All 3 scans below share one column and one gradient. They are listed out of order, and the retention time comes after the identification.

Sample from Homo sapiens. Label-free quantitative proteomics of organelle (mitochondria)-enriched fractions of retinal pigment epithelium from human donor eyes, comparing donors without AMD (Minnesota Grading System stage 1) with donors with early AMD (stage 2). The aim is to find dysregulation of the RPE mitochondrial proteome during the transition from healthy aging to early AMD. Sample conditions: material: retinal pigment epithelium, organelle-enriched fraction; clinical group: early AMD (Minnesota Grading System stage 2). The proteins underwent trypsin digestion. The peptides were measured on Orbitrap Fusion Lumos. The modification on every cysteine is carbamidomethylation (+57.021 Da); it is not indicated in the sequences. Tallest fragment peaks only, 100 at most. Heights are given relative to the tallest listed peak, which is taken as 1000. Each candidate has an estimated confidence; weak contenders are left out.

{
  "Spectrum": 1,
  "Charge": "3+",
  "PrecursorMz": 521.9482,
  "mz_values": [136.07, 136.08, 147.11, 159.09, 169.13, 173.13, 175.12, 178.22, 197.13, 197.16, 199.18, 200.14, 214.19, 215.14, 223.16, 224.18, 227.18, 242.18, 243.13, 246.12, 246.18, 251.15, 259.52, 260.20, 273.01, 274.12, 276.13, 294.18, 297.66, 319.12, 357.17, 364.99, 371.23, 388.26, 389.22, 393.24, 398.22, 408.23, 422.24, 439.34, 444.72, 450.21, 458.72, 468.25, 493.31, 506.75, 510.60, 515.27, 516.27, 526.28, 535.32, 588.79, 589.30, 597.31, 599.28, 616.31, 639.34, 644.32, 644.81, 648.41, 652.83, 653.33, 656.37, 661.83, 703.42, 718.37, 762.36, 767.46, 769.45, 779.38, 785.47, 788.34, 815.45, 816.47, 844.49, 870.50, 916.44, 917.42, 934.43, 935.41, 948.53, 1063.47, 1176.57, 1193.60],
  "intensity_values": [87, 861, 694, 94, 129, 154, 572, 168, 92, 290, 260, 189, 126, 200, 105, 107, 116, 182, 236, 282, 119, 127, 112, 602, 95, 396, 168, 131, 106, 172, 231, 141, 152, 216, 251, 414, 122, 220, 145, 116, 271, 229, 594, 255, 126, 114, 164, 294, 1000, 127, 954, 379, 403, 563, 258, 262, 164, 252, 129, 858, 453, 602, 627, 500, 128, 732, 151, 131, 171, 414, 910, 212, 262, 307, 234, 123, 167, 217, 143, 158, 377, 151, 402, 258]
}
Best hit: KLENMYHLFQLK (confidence 0.99)
Peak identities: imm. Y 136.08; y1 147.11; a2 214.19; internal-LE-CO 215.14; internal-HL-CO 223.16; b2-H2O 224.18; b2 242.18; internal-LE 243.13; internal-HL 251.15; y2 260.20; internal-FQ 276.13; b3 371.23; y3 388.26; internal-LFQ 389.22; y6++ 393.24; internal-HLF 398.22; b7-NH3++ 450.21; b7++ 458.72; b4-NH3 468.25; b8-NH3++ 506.75; b8++ 515.27; precursor-NH3+++ 516.27; internal-HLFQ 526.28; y4 535.32; b9++ 588.79; b9++ isotope 589.30; y9++ 597.31; b5-NH3 599.28; b5 616.31; b10-NH3++ 644.32; y5 648.41; b10++ 652.83; y10-NH3++ 653.33; y10++ 661.83; y11++ 718.37; b6-NH3 762.36; b6 779.38; y6 785.47; b7 916.44; y7 948.53; b9 1176.57; y9 1193.60
tR = 75.2 min

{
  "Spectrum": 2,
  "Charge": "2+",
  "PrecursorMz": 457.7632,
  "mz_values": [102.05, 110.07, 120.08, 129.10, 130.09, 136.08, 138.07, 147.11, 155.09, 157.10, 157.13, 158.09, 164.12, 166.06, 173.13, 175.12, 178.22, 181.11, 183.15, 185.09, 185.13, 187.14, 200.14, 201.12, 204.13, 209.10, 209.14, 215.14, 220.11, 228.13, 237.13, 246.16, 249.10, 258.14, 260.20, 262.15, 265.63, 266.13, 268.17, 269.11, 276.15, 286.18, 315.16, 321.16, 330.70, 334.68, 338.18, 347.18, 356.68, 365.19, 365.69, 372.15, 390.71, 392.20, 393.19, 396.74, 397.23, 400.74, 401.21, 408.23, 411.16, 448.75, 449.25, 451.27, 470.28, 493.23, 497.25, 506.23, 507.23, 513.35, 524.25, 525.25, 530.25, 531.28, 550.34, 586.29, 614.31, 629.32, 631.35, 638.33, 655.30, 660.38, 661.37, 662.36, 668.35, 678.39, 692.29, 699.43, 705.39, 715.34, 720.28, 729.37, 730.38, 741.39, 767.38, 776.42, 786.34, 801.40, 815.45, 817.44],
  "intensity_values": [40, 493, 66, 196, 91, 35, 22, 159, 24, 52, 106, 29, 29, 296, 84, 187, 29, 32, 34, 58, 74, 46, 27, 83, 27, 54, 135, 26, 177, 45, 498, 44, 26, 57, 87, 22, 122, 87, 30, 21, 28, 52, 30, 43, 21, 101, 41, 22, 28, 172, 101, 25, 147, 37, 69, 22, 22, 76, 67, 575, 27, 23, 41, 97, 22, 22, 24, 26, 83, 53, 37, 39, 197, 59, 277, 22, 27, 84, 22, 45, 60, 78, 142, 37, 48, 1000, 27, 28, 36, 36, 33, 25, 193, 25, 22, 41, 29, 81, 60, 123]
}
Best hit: VHQVLYR (confidence 0.99)
Peak identities: imm. H 110.07; imm. Y 136.08; y1-NH3 158.09; y1 175.12; internal-QV-CO 200.14; a2 209.14; internal-QV 228.13; b2 237.13; internal-HQ 266.13; y2-NH3 321.16; y2 338.18; b3-H2O 347.18; b3 365.19; y6++ 408.23; precursor-NH3++ 449.25; y3 451.27; y4 550.34; y5-NH3 661.37; y5 678.39; y6 815.45
tR = 24.9 min

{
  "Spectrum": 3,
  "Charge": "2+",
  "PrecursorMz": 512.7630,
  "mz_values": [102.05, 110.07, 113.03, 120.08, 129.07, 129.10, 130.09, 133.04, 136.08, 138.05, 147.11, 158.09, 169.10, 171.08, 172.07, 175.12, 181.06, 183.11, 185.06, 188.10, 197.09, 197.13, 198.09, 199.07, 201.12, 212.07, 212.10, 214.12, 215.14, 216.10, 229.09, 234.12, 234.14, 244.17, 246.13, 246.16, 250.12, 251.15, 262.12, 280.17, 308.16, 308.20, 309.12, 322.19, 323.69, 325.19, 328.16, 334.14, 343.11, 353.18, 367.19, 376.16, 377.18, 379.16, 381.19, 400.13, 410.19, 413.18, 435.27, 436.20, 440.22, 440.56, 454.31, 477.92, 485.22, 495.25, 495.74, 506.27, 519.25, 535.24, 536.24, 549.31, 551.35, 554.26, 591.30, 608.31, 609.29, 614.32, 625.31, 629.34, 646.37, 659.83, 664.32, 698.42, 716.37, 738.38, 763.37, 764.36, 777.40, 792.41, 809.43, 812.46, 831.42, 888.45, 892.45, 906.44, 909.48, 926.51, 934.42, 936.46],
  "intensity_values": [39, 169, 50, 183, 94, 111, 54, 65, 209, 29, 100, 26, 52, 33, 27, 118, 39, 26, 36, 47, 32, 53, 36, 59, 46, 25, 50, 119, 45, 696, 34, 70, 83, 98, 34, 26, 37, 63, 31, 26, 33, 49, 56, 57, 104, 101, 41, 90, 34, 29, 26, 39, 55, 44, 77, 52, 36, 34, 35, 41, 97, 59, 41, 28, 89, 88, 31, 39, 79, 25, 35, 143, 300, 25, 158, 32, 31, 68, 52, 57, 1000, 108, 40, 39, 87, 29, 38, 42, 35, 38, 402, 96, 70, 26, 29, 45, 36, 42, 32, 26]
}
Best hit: TNYPNIFR (confidence 0.99)
Peak identities: imm. F 120.08; imm. Y 136.08; y1-NH3 158.09; y1 175.12; a2 188.10; b2-H2O 198.09; b2-NH3 199.07; internal-PN 212.10; b2 216.10; y2 322.19; y5++ 323.69; internal-PNI 325.19; b3 379.16; y3 435.27; y4 549.31; y5-NH3 629.34; y5 646.37; y6-NH3 792.41; y6 809.43; y7-NH3 906.44
tR = 60.8 min